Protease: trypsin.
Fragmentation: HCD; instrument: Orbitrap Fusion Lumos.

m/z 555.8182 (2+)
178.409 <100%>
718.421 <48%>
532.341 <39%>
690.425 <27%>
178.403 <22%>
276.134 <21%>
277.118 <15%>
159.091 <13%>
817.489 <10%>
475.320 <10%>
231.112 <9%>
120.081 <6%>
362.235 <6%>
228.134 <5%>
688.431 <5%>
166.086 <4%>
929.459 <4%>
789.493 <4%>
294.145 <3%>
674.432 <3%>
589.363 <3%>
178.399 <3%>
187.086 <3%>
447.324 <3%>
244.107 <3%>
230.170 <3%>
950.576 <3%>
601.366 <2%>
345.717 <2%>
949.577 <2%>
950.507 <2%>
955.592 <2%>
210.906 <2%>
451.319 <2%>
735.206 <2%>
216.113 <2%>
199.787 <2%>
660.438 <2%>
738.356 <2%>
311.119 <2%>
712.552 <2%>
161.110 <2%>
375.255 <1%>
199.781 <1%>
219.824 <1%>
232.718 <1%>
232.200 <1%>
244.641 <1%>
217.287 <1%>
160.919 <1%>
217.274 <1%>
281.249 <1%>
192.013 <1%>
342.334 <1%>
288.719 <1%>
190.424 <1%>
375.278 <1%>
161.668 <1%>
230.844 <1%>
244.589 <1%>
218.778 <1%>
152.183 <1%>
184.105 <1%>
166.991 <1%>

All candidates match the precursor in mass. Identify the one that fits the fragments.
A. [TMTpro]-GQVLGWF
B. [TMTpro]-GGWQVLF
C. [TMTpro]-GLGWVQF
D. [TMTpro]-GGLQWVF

[TMTpro]-GLGWVQF, candidate C.

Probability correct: 99%
Assigned peaks: 120.081: Imm-F, 159.091: Imm-W, 166.086: y1, 276.134: y2-18, 277.118: y2-17, 294.145: y2, 362.235: b1, 447.324: a2, 475.320: b2, 532.341: b3, 690.425: a4, 718.421: b4, 789.493: a5, 817.489: b5